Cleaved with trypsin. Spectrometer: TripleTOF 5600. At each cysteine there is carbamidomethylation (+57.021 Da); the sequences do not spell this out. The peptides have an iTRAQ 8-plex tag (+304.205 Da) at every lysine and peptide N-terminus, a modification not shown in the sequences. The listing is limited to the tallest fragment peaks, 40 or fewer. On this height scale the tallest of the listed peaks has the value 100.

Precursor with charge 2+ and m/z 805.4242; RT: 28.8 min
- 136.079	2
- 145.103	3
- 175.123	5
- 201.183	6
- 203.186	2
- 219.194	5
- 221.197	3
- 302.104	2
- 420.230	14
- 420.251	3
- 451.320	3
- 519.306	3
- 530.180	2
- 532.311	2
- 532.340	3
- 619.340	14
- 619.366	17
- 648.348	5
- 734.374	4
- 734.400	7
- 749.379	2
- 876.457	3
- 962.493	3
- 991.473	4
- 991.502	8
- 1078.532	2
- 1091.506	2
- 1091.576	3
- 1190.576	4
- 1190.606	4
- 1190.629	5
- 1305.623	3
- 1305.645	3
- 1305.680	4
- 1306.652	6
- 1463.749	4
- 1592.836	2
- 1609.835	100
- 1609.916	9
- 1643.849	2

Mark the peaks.
619.37 y(5); 734.37 y(6) +D; 962.49 y(8) +LD; 1190.61 y(10) +VE; 519.31 b(2) +DV; 648.35 b(3) +E; 876.46 b(5) +LD; 991.50 b(6) +D; 1078.53 b(7) +S; 1609.84 p

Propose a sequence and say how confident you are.
DVELDDSPIFR
Confidence in the match: 99%
Alternative assignments: none in contention

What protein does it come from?
Brix domain-containing protein (Ahy_A04g017414, A0A445DAW5), residues 48 to 58 (other genes whose proteins hold it: 1).

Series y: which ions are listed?
y5, y6, y8 and y10.

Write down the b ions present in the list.
b2, b3, b5, b6 and b7.